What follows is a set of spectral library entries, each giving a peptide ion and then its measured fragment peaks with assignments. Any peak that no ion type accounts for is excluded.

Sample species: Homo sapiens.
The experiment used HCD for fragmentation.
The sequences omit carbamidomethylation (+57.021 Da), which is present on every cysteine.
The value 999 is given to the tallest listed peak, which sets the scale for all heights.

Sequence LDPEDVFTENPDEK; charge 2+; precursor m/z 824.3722
m/z 102.055 (I=116) imm E
m/z 120.081 (I=302) imm F
m/z 129.102 (I=514) y1-H2O
m/z 130.086 (I=149) y1-NH3
m/z 147.113 (I=309) y1
m/z 185.092 (I=77) internal DP-CO
m/z 199.108 (I=400) internal PE-CO
m/z 201.123 (I=181) a2
m/z 213.087 (I=118) internal DP
m/z 227.103 (I=500) internal PE
m/z 229.118 (I=167) b2
m/z 244.091 (I=74) internal EN
m/z 258.145 (I=187) y2-H2O
m/z 276.155 (I=223) y2
m/z 342.129 (I=999) internal DPE
m/z 441.198 (I=339) internal PEDV
m/z 457.156 (I=110) internal DPED
m/z 488.235 (I=511) y4
m/z 588.269 (I=97) y10-H2O²⁺
m/z 602.278 (I=237) y5
m/z 669.309 (I=111) b6
m/z 701.311 (I=108) y12-H2O²⁺
m/z 710.316 (I=443) y12²⁺
m/z 731.320 (I=182) y6
m/z 832.368 (I=395) y7
m/z 979.437 (I=719) y8
m/z 1078.506 (I=171) y9
m/z 1193.534 (I=345) y10
m/z 1322.571 (I=115) y11
Confidence: almost certain

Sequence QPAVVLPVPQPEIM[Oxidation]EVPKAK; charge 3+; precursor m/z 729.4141
m/z 169.134 (I=121) internal PV-CO
m/z 197.129 (I=78) internal PV
m/z 198.124 (I=203) a2
m/z 218.151 (I=79) y2
m/z 226.119 (I=944) b2
m/z 227.102 (I=138) internal PE
m/z 310.213 (I=93) internal VLP
m/z 379.198 (I=504) b4-NH3
m/z 443.298 (I=468) y4
m/z 477.282 (I=114) b5-H2O
m/z 478.267 (I=431) b5-NH3
m/z 480.320 (I=81) internal PAVVL
m/z 495.294 (I=99) b5
m/z 542.367 (I=89) y5
m/z 547.314 (I=77) y10-CH4SO²⁺
m/z 579.316 (I=543) y10²⁺
m/z 590.366 (I=291) b6-H2O
m/z 608.377 (I=330) b6
m/z 659.873 (I=75) y12-CH4SO²⁺
m/z 691.872 (I=552) y12²⁺
m/z 715.335 (I=175) internal PEIM[Oxidation]EV
m/z 786.487 (I=582) b8-H2O
m/z 789.935 (I=126) y14²⁺
m/z 804.498 (I=290) b8
m/z 818.441 (I=130) y7
m/z 846.472 (I=85) y15²⁺
m/z 931.525 (I=125) y8
m/z 1011.606 (I=129) b10-H2O
m/z 1093.625 (I=319) y10-CH4SO
m/z 1157.625 (I=999) y10
m/z 1318.742 (I=110) y12-CH4SO
m/z 1382.737 (I=277) y12
Confidence: almost certain

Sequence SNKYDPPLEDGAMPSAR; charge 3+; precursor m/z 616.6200
m/z 136.076 (I=114) imm Y
m/z 175.119 (I=176) y1
m/z 183.150 (I=90) internal PL-CO
m/z 211.144 (I=46) internal PL
m/z 215.625 (I=92) y4²⁺
m/z 244.093 (I=68) internal DGA
m/z 308.197 (I=42) internal PPL
m/z 333.188 (I=76) y3
m/z 340.189 (I=47) internal PLE
m/z 353.165 (I=51) b6²⁺
m/z 401.691 (I=116) b7²⁺
m/z 407.193 (I=47) internal KYD
m/z 413.214 (I=139) y4-NH3
m/z 430.242 (I=999) y4
m/z 437.243 (I=77) internal PPLE
m/z 455.212 (I=46) internal PLED
m/z 475.231 (I=43) b4-H2O
m/z 552.268 (I=149) internal PPLED
m/z 561.282 (I=354) y5
m/z 563.268 (I=59) y11-H2O²⁺
m/z 590.254 (I=73) b5-H2O
m/z 608.268 (I=171) b5
m/z 620.802 (I=79) y12²⁺
m/z 632.318 (I=121) y6
m/z 688.300 (I=45) b6-NH3
m/z 689.340 (I=384) y7
m/z 705.322 (I=184) b6
m/z 804.368 (I=190) y8
m/z 933.412 (I=120) y9
m/z 1046.493 (I=49) y10
Confidence: highly likely

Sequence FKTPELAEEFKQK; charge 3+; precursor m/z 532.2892
m/z 101.071 (I=66) imm Q
m/z 102.055 (I=111) imm E
m/z 120.081 (I=454) imm F
m/z 129.102 (I=999) y1-H2O
m/z 130.086 (I=88) y1-NH3
m/z 147.113 (I=131) y1
m/z 199.108 (I=109) internal TP
m/z 227.102 (I=125) internal PE
m/z 257.160 (I=48) y2-H2O
m/z 258.144 (I=67) y2-NH3
m/z 275.170 (I=74) y2
m/z 276.171 (I=237) b2
m/z 310.141 (I=46) internal TPE-H2O
m/z 328.150 (I=57) internal TPE
m/z 340.187 (I=67) y5²⁺
m/z 377.217 (I=65) b3
m/z 403.266 (I=39) y3
m/z 440.232 (I=39) y7²⁺
m/z 550.336 (I=69) y4
m/z 609.823 (I=176) y10²⁺
m/z 660.344 (I=140) y11²⁺
m/z 679.380 (I=71) y5
m/z 808.418 (I=84) y6
m/z 879.455 (I=110) y7
m/z 992.538 (I=52) y8
Confidence: almost certain

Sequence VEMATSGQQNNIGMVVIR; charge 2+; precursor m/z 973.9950
m/z 175.119 (I=516) y1
m/z 186.086 (I=91) internal GQ
m/z 201.123 (I=199) a2
m/z 229.117 (I=999) b2
m/z 286.121 (I=95) internal MAT-H2O
m/z 288.202 (I=211) y2
m/z 304.131 (I=93) internal MAT
m/z 360.155 (I=170) b3
m/z 387.270 (I=127) y3
m/z 486.335 (I=144) y4
m/z 674.399 (I=991) y6
m/z 787.484 (I=168) y7
m/z 901.524 (I=184) y8
m/z 1015.568 (I=164) y9
m/z 1143.632 (I=395) y10
m/z 1328.692 (I=709) y12
m/z 1415.742 (I=594) y13
m/z 1516.778 (I=410) y14
Confidence: almost certain

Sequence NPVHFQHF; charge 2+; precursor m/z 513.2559
m/z 110.072 (I=999) imm H
m/z 120.082 (I=365) imm F
m/z 166.088 (I=78) y1
m/z 184.110 (I=227) a2
m/z 195.078 (I=175) b2-NH3
m/z 212.104 (I=142) b2
m/z 285.137 (I=210) y2-H2O
m/z 293.163 (I=139) b3-H2O
m/z 294.147 (I=371) b3-NH3
m/z 303.147 (I=623) y2
m/z 311.171 (I=248) b3
m/z 358.171 (I=309) y5²⁺
m/z 413.196 (I=435) y3-H2O
m/z 431.207 (I=250) y3
m/z 456.234 (I=215) y7²⁺
m/z 504.742 (I=80) parent-NH3²⁺
m/z 550.257 (I=157) internal HFQH
m/z 578.273 (I=304) y4
m/z 715.335 (I=800) y5
m/z 723.367 (I=76) b6
m/z 814.404 (I=188) y6
Confidence: almost certain